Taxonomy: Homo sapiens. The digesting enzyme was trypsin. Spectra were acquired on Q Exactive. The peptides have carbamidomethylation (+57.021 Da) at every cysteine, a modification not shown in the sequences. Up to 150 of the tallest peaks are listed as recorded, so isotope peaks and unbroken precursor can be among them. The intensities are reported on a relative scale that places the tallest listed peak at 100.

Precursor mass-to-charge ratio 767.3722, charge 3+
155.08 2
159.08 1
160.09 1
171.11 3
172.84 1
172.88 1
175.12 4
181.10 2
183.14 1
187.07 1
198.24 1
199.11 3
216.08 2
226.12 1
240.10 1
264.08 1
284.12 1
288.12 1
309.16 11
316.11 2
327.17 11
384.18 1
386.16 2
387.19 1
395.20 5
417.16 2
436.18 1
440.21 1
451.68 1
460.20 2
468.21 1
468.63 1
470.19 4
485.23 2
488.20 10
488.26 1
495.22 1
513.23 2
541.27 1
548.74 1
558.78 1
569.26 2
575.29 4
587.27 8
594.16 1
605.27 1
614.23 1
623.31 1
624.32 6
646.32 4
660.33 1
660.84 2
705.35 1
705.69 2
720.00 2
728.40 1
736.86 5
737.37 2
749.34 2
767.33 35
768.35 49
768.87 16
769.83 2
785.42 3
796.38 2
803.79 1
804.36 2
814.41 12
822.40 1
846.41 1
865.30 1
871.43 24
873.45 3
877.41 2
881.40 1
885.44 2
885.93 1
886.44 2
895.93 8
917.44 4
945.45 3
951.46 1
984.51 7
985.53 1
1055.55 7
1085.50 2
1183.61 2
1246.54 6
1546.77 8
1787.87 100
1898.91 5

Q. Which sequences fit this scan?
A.
  DAPTQPGSPEHQALGPAASGAQGR (99%)

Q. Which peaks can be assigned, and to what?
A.
y1: 175.12
y5: 488.26
y6: 575.29
y7: 646.32
y9: 814.41
y10: 871.43
y11: 984.51
y12: 1055.55
y13: 1183.61
y14(2+): 660.84
y16: 1546.77
y19: 1787.87
y22(3+): 705.35
b2: 187.07
b3: 284.12
b5: 513.23
y19-17(2+): 885.93
y20-17: 1898.91
b5-18: 495.22
a2: 159.08
a5: 485.23
int PG: 155.08
int LG: 171.11
int PT-18: 181.10
int PT: 199.11
int QP: 226.12
int PTQ-18: 309.16
int PTQ: 327.17
int TQPG: 384.18
int PGSPEH: 605.27
y22(3+) 13C: 705.69